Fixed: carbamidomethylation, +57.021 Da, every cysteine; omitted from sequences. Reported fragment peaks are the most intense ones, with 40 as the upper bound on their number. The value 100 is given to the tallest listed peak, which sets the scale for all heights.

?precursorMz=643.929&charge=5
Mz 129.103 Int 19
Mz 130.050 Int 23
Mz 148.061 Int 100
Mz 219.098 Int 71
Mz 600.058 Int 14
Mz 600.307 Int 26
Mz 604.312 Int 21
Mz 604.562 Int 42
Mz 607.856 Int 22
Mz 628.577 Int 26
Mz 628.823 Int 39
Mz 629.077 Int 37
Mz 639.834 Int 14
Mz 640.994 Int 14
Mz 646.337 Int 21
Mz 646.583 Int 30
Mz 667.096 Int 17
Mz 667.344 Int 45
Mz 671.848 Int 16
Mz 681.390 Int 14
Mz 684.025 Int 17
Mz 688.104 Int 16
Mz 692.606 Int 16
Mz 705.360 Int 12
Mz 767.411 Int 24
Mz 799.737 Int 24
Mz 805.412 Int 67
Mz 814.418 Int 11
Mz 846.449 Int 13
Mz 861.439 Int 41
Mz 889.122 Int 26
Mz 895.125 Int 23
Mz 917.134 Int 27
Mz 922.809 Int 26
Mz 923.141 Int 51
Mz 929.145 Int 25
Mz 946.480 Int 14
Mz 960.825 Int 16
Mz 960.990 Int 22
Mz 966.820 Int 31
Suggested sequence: DIAKRKTWSKFGDSANDKPGPNPATTNVAE (0.90)
Bonds covered: 11 of 29; Protein match: Eukaryotic translation initiation factor 3 subunit G (LOC113494963, A0A7E5VLY5); Location: 64-93; Species: Trichoplusia ni; Residues the ladder does not order: D1-K10, G12-D13, S14-A15, N16-D17, K18-N22, P23-A24, T26-N27
Annotated peaks: {"y1": 148.061, "y2": 219.098, "b10^2": 607.856, "b11^2": 681.390, "b13^2": 767.411, "b15^2": 846.449, "b17^2": 960.990, "b17^3": 640.994, "b22^3": 805.412, "b24^3": 861.439, "b25^3": 895.125, "b27^3": 966.820, "y1-18": 130.050}

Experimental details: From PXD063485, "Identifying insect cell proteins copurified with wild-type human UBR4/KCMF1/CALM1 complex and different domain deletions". Sample origin: Trichoplusia ni. The sample: strain: High Five cells; material: purified recombinant human UBR4/KCMF1/CALM1 complex with copurified insect proteins; extract: HisTrap affinity and size-exclusion purification. Proteins were subjected to digestion with Asp-N. Precursors were fragmented using HCD; instrument: Orbitrap Exploris 480.